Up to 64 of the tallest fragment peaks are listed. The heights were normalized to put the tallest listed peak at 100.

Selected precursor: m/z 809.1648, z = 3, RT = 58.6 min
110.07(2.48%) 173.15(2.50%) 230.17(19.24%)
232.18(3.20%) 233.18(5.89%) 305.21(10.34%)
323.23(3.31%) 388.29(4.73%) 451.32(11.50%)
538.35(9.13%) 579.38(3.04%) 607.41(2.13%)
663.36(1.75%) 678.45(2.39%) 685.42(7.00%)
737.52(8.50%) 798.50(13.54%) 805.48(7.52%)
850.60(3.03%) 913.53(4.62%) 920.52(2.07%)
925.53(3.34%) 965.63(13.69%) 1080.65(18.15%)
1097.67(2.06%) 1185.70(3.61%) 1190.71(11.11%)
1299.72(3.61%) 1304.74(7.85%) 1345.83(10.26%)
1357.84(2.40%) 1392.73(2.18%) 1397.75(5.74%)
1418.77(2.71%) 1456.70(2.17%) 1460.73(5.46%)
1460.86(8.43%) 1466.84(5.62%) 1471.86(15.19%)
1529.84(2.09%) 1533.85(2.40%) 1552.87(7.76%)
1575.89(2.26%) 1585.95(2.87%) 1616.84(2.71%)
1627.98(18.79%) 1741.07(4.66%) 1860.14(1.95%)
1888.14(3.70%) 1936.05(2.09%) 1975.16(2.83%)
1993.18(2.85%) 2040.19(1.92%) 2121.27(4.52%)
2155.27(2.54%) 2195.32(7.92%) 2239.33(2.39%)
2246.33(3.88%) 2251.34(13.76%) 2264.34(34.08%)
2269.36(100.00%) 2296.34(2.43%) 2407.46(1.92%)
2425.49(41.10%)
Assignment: (+304.21)-K(+304.21)LDDK(+304.21)DLFSK(+304.21) (prob. 99%)
Calculated mass: 2424.4734 Da | Mass error: -0.4 ppm | Protein: Copine-7 (Cpne7, H1UBN0) | Position in protein: 163-172 | Organism: Rattus norvegicus | Measured neutral mass: 2424.473 Da | Order not fixed by the main ion series: none
Ions assigned:
- 451.32: y1 +K(+304.21)
- 538.35: y2 +S
- 685.42: y3 +F
- 798.50: y4 +L
- 913.53: y5 +D
- 1345.83: y6 +K(+304.21)
- 1460.86: y7 +D
- 1575.89: y8 +D
- 737.52: b1 +(+304.21)-K(+304.21)
- 850.60: b2 +L
- 965.63: b3 +D
- 1080.65: b4 +D
- 1627.98: b6 +K(+304.21)D
- 1741.07: b7 +L
- 1888.14: b8 +F
- 1975.16: b9 +S
- 1860.14: a8
- 2425.49: prec
- 663.36: internal DDK(+304.21)
- 305.21: intact tag

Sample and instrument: The sample originates from Rattus norvegicus. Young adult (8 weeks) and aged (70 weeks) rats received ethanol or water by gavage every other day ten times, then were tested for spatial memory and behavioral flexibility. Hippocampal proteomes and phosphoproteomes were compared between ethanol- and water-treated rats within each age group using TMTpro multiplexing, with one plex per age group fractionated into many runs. Recorded for this sample: material: hippocampus; time: young adult (8 weeks old at start); tmt mix: ethanol gavage and water gavage rats; fraction: 13. enzyme=trypsin. Spectra were acquired on Q Exactive HF.